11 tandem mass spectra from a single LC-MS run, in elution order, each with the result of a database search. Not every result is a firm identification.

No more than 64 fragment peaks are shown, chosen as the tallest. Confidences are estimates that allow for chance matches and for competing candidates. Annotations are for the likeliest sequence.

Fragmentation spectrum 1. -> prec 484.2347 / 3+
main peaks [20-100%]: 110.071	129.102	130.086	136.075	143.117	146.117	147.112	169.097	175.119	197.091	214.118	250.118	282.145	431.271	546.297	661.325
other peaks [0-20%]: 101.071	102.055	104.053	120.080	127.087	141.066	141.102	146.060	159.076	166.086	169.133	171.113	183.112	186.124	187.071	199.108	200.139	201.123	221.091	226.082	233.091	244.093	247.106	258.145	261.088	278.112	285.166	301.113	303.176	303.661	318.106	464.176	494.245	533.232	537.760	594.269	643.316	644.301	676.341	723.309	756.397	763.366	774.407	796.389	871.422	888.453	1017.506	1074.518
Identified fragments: y1 +K 147.112, y3 +QR 431.271, y4 +D 546.297, y5 +D 661.325, y6 +I 774.407, y7 +N 888.453, y9 +GE 1074.518, y9 2+ 537.760, b2 +VN 214.118, y1-H2O 129.102, y1-NH3 130.086, y5-H2O 643.316, y5-NH3 644.301, y6-H2O 756.397, y7-NH3 871.422, b2-NH3 197.091, a2 186.124, internal GE-CO 159.076, internal GE 187.071, internal YG 221.091, internal EN-H2O 226.082, internal EN 244.093, internal NY-CO 250.118, internal NY 278.112, internal QR 285.166, internal GEN 301.113, internal NYGE 464.176, imm. Q 101.071, imm. E 102.055, imm. Y 136.075
Peptide candidates:
- VNYGENIDDQRK - high
Theoretical neutral mass: 1449.6848 Da; Precursor error: -1.8 ppm; Matched intensity: 62%; Backbone bonds with an ion: 8 of 11; Protein's organism: Homo sapiens; Residues the ladder does not order: V1-N2, G4-E5, Q10-R11

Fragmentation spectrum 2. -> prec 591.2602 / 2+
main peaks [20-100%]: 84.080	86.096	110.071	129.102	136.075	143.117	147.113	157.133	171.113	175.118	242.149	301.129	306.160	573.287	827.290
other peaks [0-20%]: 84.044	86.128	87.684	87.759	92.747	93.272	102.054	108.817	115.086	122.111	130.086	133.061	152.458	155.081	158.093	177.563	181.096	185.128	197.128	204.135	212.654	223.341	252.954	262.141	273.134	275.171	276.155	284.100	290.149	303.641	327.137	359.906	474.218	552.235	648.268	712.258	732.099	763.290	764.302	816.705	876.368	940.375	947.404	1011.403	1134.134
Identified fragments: y1 +K 147.113, y2 +E 276.155, y4 +M(ox)E 552.235, y5 +C(cam) 712.258, y6 +D 827.290, y7 +L 940.375, y8 +A 1011.403, b2 +VA 171.113, b3 +A 242.149, y1-H2O 129.102, y1-NH3 130.086, y5-CH4SO 648.268, y6-CH4SO 763.290, a2 143.117, imm. E-H2O 84.044, imm. K-NH3 84.080, imm. L/I 86.096, imm. E 102.054
Peptide candidates:
- VAALDC(cam)M(ox)EEK - high
Theoretical neutral mass: 1180.5104 Da; Precursor error: -3.9 ppm; Matched intensity: 53%; Backbone bonds with an ion: 7 of 9; Protein's organism: Homo sapiens; Residues the ladder does not order: V1-A2, M7-E8

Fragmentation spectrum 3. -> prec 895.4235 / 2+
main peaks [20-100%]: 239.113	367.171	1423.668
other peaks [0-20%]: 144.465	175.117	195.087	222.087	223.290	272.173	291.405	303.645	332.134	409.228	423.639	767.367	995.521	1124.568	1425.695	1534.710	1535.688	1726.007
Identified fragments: y1 +R 175.117, y2 +P 272.173, y3 +H 409.228, y9 995.521, y10 +E 1124.568, y13 +PSD 1423.668, b2 +TH 239.113, b3 +Q 367.171, y14-NH3 1534.710, y14-H2O 2+ 767.367
Peptide candidates:
- THQPSDEVGTSIEHPR - fairly high
Theoretical neutral mass: 1788.8391 Da; Precursor error: -3.7 ppm; Matched intensity: 76%; Backbone bonds with an ion: 7 of 15; Protein's organism: Homo sapiens; Residues the ladder does not order: T1-H2, P4-D6, V8-E13

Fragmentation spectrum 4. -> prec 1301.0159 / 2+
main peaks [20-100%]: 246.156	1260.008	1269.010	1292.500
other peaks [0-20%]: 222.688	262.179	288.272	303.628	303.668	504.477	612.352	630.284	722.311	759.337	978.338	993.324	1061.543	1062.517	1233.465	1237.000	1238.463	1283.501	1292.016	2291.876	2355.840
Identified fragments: y2 +AR 246.156, y6 722.311, y10 1238.463, b5 630.284, b6 +E 759.337, b19 2355.840, b19-CH4SO 2291.876, parent-CH4SO 2+ 1269.010, parent-H2O 2+ 1292.016, parent-NH3 2+ 1292.500
Peptide candidates:
- ESRQEEM(ox)NSQQEEEEMETDAR - fairly high
Theoretical neutral mass: 2600.0239 Da; Precursor error: -2.5 ppm; Matched intensity: 71%; Backbone bonds with an ion: 5 of 20; Protein's organism: Homo sapiens; Residues the ladder does not order: E1-E5, M7-Q11, M16-D19, A20-R21

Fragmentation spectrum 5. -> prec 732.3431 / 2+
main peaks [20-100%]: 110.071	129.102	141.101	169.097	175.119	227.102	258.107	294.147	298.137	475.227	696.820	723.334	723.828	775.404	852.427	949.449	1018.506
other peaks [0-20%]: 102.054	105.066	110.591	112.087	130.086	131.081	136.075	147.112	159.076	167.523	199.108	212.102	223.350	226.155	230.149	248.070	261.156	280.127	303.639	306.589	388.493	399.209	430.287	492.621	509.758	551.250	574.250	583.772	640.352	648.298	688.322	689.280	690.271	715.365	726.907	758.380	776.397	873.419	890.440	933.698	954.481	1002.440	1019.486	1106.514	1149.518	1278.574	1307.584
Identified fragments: y1 +R 175.119, y3 +VR 430.287, y6 +SEE 775.404, y7 +D 890.440, y8 +E 1019.486, y9 2+ +F 583.772, y10 2+ +E 648.298, y11 2+ +P 696.820, b2 +AP 169.097, b3 +E 298.137, b5 +FE 574.250, b6 +D 689.280, y6-NH3 758.380, y7-NH3 873.419, y8-NH3 1002.440, y9-NH3 1149.518, y10-NH3 1278.574, y11-NH3 2+ 688.322, b3-H2O 280.127, a2 141.101, parent-H2O 2+ 723.334, parent-NH3 2+ 723.828, internal PE-CO 199.108, internal PE 227.102, imm. E 102.054, imm. R-NH3 112.087
Peptide candidates:
- APEFEDSEEVRR - high
Theoretical neutral mass: 1462.6688 Da; Precursor error: +1.9 ppm; Matched intensity: 50%; Backbone bonds with an ion: 8 of 11; Protein's organism: Homo sapiens; Residues the ladder does not order: S7-E9, V10-R11

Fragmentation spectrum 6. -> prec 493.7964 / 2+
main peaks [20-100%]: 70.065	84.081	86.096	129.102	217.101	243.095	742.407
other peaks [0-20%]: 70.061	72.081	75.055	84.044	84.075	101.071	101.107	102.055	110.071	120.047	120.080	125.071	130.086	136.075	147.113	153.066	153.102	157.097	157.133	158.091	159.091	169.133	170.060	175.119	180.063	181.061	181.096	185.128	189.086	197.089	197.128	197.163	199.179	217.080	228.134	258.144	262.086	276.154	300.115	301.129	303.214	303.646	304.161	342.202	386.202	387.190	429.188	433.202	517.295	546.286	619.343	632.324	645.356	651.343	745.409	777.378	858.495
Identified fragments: y1 +K 147.113, y2 +E 276.154, y4 +IQ 517.295, y5 +D 632.324, y6 +I 745.409, y7 +L 858.495, y1-H2O 129.102, y1-NH3 130.086, y2-H2O 258.144, y3-H2O 386.202, y3-NH3 387.190, a1 101.107, imm. E-H2O 84.044, imm. K-NH3 84.081, imm. L/I 86.096, imm. Q 101.071, imm. E 102.055
Peptide candidates:
- KLIDIQEK - low
- KIIDIQEK - low
Mass alone cannot separate the I and L versions.
Looks chimeric with: M(ox)PPVLEER/2 at m/z 493.75, with y1 175.119, y2 304.161, y3 433.202, y4 546.286, y5 645.356, y6 742.407

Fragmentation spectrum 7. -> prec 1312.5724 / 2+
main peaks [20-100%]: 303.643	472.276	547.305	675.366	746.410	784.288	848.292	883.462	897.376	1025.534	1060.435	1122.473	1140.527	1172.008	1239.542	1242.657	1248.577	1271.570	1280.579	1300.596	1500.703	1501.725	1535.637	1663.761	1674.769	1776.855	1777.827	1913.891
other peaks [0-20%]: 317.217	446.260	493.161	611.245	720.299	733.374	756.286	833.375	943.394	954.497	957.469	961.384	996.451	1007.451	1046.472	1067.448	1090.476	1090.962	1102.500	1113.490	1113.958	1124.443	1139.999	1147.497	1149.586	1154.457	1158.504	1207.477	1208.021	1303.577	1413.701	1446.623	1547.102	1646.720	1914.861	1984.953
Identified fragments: y3 +VAK 317.217, y4 +E 446.260, y5 +T 547.305, y6 +Q 675.366, y7 +A 746.410, y8 +H 883.462, y9 +A 954.497, y10 +A 1025.534, y12 +C(cam)D 1300.596, y13 +L 1413.701, y14 +S 1500.703, y15 +Y 1663.761, y16 +L 1776.855, y17 +H 1913.891, y17 2+ 957.469, y18 +A 1984.953, b4 493.161, b7 +M(ox)AH 848.292, b8 +L 961.384, b9 +Y 1124.443, b20 2+ 1154.457, b22 2+ +VA 1239.542, y15-NH3 1646.720, b7-CH4SO 784.288, b8-CH4SO 897.376, b9-CH4SO 1060.435, parent-CH4SO 2+ 1280.579, parent-H2O 2+ 1303.577
Peptide candidates:
- SEM(ox)EM(ox)AHLYSLC(cam)DAAHAQTEVAK - high
Theoretical neutral mass: 2623.1353 Da; Precursor error: -1.9 ppm; Matched intensity: 51%; Backbone bonds with an ion: 17 of 22; Protein's organism: Homo sapiens; Residues the ladder does not order: S1-E4, C12-D13, V21-A22

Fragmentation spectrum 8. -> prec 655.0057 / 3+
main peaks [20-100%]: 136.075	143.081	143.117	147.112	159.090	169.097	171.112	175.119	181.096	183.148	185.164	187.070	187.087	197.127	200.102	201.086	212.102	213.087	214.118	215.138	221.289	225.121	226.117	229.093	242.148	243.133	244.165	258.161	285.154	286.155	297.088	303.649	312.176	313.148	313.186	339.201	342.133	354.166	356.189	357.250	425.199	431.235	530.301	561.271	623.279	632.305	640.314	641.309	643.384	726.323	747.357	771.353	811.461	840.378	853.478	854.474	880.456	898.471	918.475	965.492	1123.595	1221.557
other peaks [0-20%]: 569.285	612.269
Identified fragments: y1 +K 147.112, y2 +P 244.165, y3 +L 357.250, y7 811.461, y10 +PQS 1123.595, b2 +AA 143.081, b3 +A 214.118, b4 +V 313.186
Peptide candidates:
- AAAVAAAGAGEPQSPDELLPK - fairly high
Theoretical neutral mass: 1962.0058 Da; Precursor error: -5.4 ppm; Matched intensity: 15%; Backbone bonds with an ion: 8 of 20; Protein's organism: Homo sapiens; Residues the ladder does not order: A5-E11, P12-S14, P15-L18

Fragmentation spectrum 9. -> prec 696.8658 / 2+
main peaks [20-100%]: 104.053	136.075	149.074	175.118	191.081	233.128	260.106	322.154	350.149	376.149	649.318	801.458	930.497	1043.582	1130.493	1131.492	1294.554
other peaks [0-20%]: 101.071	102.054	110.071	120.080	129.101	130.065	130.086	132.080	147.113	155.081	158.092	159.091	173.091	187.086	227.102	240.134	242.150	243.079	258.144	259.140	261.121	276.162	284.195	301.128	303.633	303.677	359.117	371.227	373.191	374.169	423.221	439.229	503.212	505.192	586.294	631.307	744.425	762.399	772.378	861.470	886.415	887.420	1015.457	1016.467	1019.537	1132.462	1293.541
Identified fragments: y1 +R 175.118, y9 801.458, y10 +E 930.497, y11 +L 1043.582, b2 +YW 350.149, y1-NH3 158.092, a2 322.154, internal GSL-H2O 240.134, internal LGA 242.150, internal GSL 258.144, internal LLG 284.195, internal GSLL 371.227, imm. E 102.054, imm. Y 136.075, imm. W 159.091
Peptide candidates:
- YWLEGGSLLGAAR - fairly high
Theoretical neutral mass: 1391.7197 Da; Precursor error: -1.9 ppm; Matched intensity: 28%; Backbone bonds with an ion: 4 of 12; Protein's organism: Homo sapiens; Residues the ladder does not order: Y1-W2, G5-A12
Looks chimeric with: MQLGTVLPEFEK/2 at m/z 696.37, with y1 147.113, b2 260.106, b3 373.191, y3 423.221, y5 649.318, y6 762.399, y7 861.470, y9 1019.537

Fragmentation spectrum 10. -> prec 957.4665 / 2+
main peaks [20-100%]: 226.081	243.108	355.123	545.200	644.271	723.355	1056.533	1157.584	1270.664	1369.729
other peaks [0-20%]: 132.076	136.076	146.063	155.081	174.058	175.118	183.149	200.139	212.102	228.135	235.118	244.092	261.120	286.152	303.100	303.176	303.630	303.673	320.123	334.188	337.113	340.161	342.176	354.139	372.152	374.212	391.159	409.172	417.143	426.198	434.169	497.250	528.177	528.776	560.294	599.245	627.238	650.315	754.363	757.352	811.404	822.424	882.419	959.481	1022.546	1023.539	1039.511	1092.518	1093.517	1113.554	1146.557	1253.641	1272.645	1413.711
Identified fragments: y1 +R 175.118, y2 +Q 303.176, y3 +A 374.212, y4 +W 560.294, y5 +Y 723.355, y6 +V 822.424, y7 +H 959.481, y8 +P 1056.533, y8 2+ 528.776, y9 +T 1157.584, y10 +L 1270.664, y11 +V 1369.729, b1 +(ac)-M 174.058, b2 +E 303.100, b3 +N 417.143, b4 +Q 545.200, b5 +V 644.271, b6 +L 757.352, b9 +TPH 1092.518, y2-NH3 286.152, y8-NH3 1039.511, y10-NH3 1253.641, b4-NH3 528.177, b5-NH3 627.238, a1 146.063, internal QV-CO 200.139, internal EN-H2O 226.081, internal QV 228.135, internal PH 235.118, internal NQ 243.108, internal EN 244.092, internal PHV 334.188, internal NQV 342.176, internal ENQ-H2O 354.139, internal ENQ 372.152, internal PHVY 497.250, internal PHVYWA 754.363, imm. Y 136.076, b9 iso1 1093.517
Peptide candidates:
- (ac)-MENQVLTPHVYWAQR - high
Theoretical neutral mass: 1912.9254 Da; Precursor error: -3.6 ppm; Matched intensity: 80%; Backbone bonds with an ion: 14 of 14; Protein's organism: Homo sapiens; Residues the ladder does not order: none

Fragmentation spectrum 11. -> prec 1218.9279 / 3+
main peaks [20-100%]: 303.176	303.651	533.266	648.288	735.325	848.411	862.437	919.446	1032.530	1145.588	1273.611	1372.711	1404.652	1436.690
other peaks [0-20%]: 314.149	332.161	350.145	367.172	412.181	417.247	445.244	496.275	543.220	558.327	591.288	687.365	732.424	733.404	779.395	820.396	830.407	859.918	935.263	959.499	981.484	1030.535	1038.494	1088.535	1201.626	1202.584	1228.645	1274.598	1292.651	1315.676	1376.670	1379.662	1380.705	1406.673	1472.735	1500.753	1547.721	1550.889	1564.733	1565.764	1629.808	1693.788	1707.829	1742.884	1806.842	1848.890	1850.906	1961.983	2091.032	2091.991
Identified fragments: y2 +QR 303.176, y4 +TE 533.266, y5 +D 648.288, y6 +S 735.325, y7 +L 848.411, y8 +A 919.446, y9 +L 1032.530, y11 +M(ox)I 1292.651, y12 +S 1379.662, y13 +G 1436.690, y14 +Q 1564.733, y15 +E 1693.788, b4 367.172, b8 733.404, b9 +E 862.437, b10 +P 959.499, b11 +A 1030.535, b13 +DG 1202.584, b14 +A 1273.611, b15 +M 1404.652, b19 1848.890, b20 +L 1961.983, b20 2+ 981.484, b21 +E 2091.032, y7-H2O 830.407, y11-CH4SO 1228.645, y12-CH4SO 1315.676, y13-CH4SO 1372.711, y14-CH4SO 1500.753, y14-NH3 1547.721, y15-CH4SO 1629.808, y16-CH4SO 1742.884, internal PSF-H2O 314.149, internal PSF 332.161, internal PADGA 412.181, internal PSFL 445.244, internal PGLVE 496.275, internal PADGAM 543.220, internal PSFLL 558.327, internal PSFLLE 687.365
Peptide candidates:
- SAAHPGLVEPADGAMPSFLLEQGSM(ox)ILALSDTEQR - high
Theoretical neutral mass: 3653.7705 Da; Precursor error: -2.4 ppm; Matched intensity: 75%; Backbone bonds with an ion: 21 of 34; Protein's organism: Homo sapiens; Residues the ladder does not order: S1-H4, P5-V8, D12-G13, P16-L19, M25-I26, T32-E33, Q34-R35

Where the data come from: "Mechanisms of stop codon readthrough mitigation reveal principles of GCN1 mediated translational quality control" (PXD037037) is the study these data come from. Organisms in this study: Caenorhabditis elegans and Homo sapiens. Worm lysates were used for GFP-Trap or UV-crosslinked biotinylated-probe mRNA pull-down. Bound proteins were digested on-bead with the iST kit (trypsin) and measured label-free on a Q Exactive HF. Cleavage enzyme: trypsin. Run on Q Exactive HF, fragmented with HCD.